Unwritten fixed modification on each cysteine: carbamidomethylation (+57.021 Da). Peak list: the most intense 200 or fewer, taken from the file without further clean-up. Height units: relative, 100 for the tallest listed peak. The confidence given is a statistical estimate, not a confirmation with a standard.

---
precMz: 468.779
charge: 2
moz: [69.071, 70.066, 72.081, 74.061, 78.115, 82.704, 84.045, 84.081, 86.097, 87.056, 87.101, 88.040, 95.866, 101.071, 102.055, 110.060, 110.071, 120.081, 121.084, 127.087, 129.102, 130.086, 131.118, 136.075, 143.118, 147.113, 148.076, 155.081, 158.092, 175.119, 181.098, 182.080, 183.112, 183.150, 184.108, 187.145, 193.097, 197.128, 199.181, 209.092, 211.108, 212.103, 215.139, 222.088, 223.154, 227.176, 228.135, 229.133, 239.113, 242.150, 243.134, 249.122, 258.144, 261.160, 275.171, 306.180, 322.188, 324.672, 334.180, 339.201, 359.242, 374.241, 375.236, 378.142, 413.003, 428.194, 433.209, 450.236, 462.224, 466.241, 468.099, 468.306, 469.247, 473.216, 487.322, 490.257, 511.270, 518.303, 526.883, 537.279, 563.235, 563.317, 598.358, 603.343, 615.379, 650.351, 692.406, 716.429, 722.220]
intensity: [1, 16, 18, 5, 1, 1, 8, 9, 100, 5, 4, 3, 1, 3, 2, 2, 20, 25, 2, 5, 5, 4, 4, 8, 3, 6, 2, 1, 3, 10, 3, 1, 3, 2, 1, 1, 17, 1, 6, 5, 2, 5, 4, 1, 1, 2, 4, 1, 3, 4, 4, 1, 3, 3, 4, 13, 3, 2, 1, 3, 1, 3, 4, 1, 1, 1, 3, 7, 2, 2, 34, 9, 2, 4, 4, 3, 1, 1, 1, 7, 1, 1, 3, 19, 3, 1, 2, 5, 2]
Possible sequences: {"(pyro)-QPLQLVQK": "confident, 99%"}
Modifications: cyclisation to pyroglutamate on the N-terminus | Chemical formula: C43H73N11O12 | Share of listed intensity explained: 44% | Bond coverage: 6 of 7 | Protein match: Homogentisate 1,2-dioxygenase (hmgA, Q9X4G0) | Measured neutral mass: 935.543 Da | Order not shown by the fragments: Q1-P2
Peak assignments: 86.097 [imm L/I]; 72.081 [imm V]; 70.066 [imm P]; 84.081 [imm K-NH3]; 84.045 [a1]; 450.236 [b4]; 147.113 [y1]; 209.092 [b2]; 129.102 [y1-H2O]; 130.086 [y1-NH3]; 87.101 [imm L/I+i]; 487.322 [y4]; 275.171 [y2]; 228.135 [internal VQ]; 242.150 [internal LQ]; 181.098 [a2]; 339.201 [internal PLQ]; 433.209 [b4-NH3]; 615.379 [y5]; 374.241 [y3]; 258.144 [y2-NH3]; 101.071 [imm Q]; 598.358 [y5-NH3]; 563.317 [b5]

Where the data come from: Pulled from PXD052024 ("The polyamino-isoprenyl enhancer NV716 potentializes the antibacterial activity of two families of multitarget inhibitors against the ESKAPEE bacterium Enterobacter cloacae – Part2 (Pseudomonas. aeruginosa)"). Sample from Pseudomonas aeruginosa BWHPSA046. Target proteins of the cyclophostin/cyclipostin analog inhibitor probe CyC32yne were captured from a total lysate of Pseudomonas aeruginosa PAO1 by click-chemistry activity-based protein profiling. Probe-treated lysate was compared with a DMSO control lysate by label-free proteomics. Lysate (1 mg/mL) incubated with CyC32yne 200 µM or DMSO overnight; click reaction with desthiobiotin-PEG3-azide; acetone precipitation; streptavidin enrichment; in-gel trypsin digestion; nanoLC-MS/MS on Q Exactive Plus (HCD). Conditions of this sample: strain: PAO1; material: total cell lysate; extract: streptavidin enrichment of desthiobiotin-clicked proteins. The proteins had been digested by trypsin. Run on Q Exactive Plus. The software merged each recognised isotope cluster into one peak at charge 1.